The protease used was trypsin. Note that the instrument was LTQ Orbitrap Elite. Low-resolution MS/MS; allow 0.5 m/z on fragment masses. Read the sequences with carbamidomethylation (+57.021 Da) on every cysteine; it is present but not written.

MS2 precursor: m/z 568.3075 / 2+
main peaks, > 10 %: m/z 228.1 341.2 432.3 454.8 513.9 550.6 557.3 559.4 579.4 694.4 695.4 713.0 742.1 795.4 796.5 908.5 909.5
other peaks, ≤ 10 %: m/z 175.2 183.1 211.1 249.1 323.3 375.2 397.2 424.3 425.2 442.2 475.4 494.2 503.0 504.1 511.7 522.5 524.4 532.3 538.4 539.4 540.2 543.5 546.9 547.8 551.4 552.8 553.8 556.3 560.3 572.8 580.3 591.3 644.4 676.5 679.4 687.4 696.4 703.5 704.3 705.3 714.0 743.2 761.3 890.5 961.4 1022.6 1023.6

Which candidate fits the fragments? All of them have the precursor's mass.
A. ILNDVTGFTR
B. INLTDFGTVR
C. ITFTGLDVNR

B - INLTDFGTVR. Matched b and y ions stand at 9 for A, 17 for B and 5 for C.

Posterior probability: 99%
Ion assignments: 175.2 y1; 211.1 b2-NH3; 228.1 b2; 323.3 b3-H2O; 341.2 b3; 375.2 y3; 424.3 b4-H2O; 425.2 b4-NH3; 432.3 y4; 442.2 b4; 454.8 y8++; 540.2 b5-NH3; 557.3 b5; 559.4 p-H2O++; 579.4 y5; 580.3 y5 M+1; 687.4 b6-NH3; 694.4 y6; 695.4 y6 M+1; 704.3 b6; 705.3 b6 M+1; 795.4 y7; 796.5 y7 M+1; 890.5 y8-H2O; 908.5 y8; 909.5 y8 M+1; 1022.6 y9; 1023.6 y9 M+1